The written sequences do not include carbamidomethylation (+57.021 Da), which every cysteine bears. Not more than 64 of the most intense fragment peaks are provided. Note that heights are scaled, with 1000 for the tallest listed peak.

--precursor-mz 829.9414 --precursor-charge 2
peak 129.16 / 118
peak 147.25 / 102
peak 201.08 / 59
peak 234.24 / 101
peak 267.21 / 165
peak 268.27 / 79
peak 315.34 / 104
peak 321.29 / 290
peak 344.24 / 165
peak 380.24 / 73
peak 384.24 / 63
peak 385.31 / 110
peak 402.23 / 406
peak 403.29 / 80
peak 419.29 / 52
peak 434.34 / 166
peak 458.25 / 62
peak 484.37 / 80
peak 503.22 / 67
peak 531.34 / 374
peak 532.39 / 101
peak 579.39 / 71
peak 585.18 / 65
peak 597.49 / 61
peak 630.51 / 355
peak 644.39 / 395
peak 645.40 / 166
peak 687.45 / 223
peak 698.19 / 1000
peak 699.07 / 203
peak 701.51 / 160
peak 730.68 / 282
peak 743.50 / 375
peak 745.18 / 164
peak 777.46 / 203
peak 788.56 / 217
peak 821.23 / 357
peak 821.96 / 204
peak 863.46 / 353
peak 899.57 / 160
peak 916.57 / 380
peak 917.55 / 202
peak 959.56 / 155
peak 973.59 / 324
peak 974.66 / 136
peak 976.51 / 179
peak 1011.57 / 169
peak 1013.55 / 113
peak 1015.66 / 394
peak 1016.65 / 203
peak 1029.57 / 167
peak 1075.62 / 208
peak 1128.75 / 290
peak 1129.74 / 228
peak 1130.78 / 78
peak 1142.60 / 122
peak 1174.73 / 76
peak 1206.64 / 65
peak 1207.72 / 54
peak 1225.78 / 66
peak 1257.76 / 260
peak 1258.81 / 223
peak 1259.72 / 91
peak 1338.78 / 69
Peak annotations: 147.25 is y1 +K; 234.24 is y2 +S; 321.29 is y3 +S; 434.34 is y4 +I; 630.51 is y6 +PV; 701.51 is y7 +A; 788.56 is y8 +S; 916.57 is y9 +Q; 1015.66 is y10 +V; 1128.75 is y11 +L; 1257.76 is y12 +E; 698.19 is y13^2 +H; 402.23 is b3 +TYH; 531.34 is b4 +E; 644.39 is b5 +L; 743.50 is b6 +V; 1029.57 is b9 +QSA; 1225.78 is b11 +PV; 1338.78 is b12 +I; 129.16 is y1-H2O; 899.57 is y9-NH3; 384.24 is b3-H2O; 1011.57 is b9-H2O; 503.22 is a4; 821.23 is p-H2O^2; 403.29 is b3 iso1; 532.39 is b4 iso1; 645.40 is b5 iso1; 917.55 is y9 iso1; 1016.65 is y10 iso1; 1129.74 is y11 iso1; 1258.81 is y12 iso1
First choice: TYHELVQSAPVISSK, high, 99%
Mods: none
Error: +0.4 ppm
Explained intensity: 64%
Order not fixed by the main ion series: T1-Y2, P10-V11

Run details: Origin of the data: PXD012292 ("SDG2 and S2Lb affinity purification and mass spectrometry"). Organism of origin: Arabidopsis thaliana. Affinity purification-mass spectrometry was used to identify proteins interacting with the Arabidopsis histone H3K4 methyltransferase SDG2 and the COMPASS-like subunit S2Lb. Immunoprecipitates from myc-SDG2 and S2Lb-GFP expressing seedlings were compared with wild-type seedling controls across biological replicates. Recorded for this sample: material: seedlings; time: 10 days old. Digest: trypsin. Analysis was carried out on Orbitrap Fusion. Fragments were measured at unit resolution, so match them within 0.5 m/z.